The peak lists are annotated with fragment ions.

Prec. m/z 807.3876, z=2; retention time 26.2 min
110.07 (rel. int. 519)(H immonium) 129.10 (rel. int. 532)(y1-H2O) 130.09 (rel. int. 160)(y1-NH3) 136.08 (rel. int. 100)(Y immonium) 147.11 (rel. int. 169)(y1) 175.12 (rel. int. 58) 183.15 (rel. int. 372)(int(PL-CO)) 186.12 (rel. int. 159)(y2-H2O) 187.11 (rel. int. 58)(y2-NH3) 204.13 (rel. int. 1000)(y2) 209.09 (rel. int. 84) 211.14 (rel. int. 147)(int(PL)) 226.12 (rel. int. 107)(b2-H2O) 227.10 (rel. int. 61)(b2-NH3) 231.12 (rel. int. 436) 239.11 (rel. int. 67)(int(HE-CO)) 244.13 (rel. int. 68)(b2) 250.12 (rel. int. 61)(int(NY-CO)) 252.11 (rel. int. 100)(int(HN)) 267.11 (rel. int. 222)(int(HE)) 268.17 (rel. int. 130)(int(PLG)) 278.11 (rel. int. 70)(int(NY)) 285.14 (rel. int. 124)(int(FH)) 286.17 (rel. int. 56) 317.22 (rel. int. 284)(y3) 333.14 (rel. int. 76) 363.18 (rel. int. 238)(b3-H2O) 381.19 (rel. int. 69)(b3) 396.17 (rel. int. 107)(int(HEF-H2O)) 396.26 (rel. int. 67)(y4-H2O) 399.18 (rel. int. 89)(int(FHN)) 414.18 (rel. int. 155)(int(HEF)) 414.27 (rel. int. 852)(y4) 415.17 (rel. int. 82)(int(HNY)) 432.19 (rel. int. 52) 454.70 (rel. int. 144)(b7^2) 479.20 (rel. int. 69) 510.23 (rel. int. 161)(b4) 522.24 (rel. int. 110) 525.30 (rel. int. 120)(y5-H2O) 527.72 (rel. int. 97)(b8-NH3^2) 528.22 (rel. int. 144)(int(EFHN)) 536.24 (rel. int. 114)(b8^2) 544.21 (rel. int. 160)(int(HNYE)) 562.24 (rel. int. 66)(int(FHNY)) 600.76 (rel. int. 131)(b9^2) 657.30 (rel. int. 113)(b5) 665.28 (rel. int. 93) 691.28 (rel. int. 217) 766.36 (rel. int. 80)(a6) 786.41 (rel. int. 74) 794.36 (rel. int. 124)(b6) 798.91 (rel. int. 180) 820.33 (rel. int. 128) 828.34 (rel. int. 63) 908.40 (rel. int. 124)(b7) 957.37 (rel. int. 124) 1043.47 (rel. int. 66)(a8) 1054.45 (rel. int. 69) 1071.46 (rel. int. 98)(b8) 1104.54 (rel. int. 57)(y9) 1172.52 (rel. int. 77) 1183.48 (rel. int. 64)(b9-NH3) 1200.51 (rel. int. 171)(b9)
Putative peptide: DKHEFHNYEPLGK - 0.98
Modifications: none; Precursor error: -1.7 ppm; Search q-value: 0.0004; Neutral mass: 1612.761 Da; Order taken from the database: D1-K2

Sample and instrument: Source species: Haloferax volcanii. The study maps the protein-protein interaction network of archaeal translation initiation factors and RNA polymerase subunits in Haloferax volcanii. N-terminally His6-tagged baits were overproduced in deletion or wild-type strains, affinity isolated under high salt, and co-isolated proteins identified by LC-MS/MS, with DHFR-overproducing and empty-vector strains as negative controls, in three biological replicates. Sample conditions: material: cytoplasmic extract, nickel affinity eluate; extract: His6-tag co-affinity isolation, tryptic digest. Protease: trypsin. Instrument = LTQ Orbitrap Velos; fragmentation = HCD.